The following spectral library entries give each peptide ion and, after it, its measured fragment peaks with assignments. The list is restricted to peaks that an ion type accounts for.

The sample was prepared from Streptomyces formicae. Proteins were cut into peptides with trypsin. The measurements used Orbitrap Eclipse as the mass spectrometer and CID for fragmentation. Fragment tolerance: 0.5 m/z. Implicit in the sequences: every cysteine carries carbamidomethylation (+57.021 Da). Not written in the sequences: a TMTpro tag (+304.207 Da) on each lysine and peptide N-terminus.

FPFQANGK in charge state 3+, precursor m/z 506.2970
```text
275.14   9 <b2 2+>
311.70   5 <y3 2+>
347.29   9 <y4 2+>
348.67   11 <b3 2+>
411.29   5 <y5 2+>
412.69   100 <b4 2+>
448.21   64 <b5 2+>
451.31   10 <y1>
452.21   16 <b1>
500.32   25 <p-H2O 3+>
605.41   15 <y3-NH3>
606.33   2 <y3-NH3 iso1>
622.41   19 <y3>
623.34   4 <y3 iso1>
676.37   35 <y4-NH3>
677.32   7 <y4-NH3 iso1>
693.42   7 <y4>
694.44   2 <y4 iso1>
696.41   16 <b3>
697.30   3 <b3 iso1>
824.47   11 <b4>
825.54   3 <b4 iso1>
895.45   3 <b5>
```
Match confidence: 99%

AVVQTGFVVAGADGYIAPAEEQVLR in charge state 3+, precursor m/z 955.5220
```text
475.29   3 <b2>
574.41   4 <b3>
603.41   11 <b9 2+>
638.97   18 <b10 2+>
667.36   16 <b11 2+>
702.85   29 <b12 2+>
788.91   28 <b14 2+>
861.46   5 <b15-H2O 2+>
870.43   46 <b15 2+>
918.02   6 <b16-H2O 2+>
920.61   18 <y18-H2O 2+>
926.98   56 <b16 2+>
941.51   100 <y8>
942.52   32 <y8 iso1>
962.52   8 <b17 2+>
1007.58   7 <b7>
1012.51   93 <y9>
1013.53   38 <y9 iso1>
1106.59   15 <b8>
1125.63   26 <y10>
1126.63   8 <y10 iso1>
1205.70   29 <b9>
1206.65   10 <b9 iso1>
1276.72   20 <b10>
1277.68   6 <b10 iso1>
1288.62   6 <y11>
1289.12   3 <b23 2+>
1404.76   4 <b12>
1460.74   4 <y13>
1519.76   3 <b13>
```
Match confidence: 99%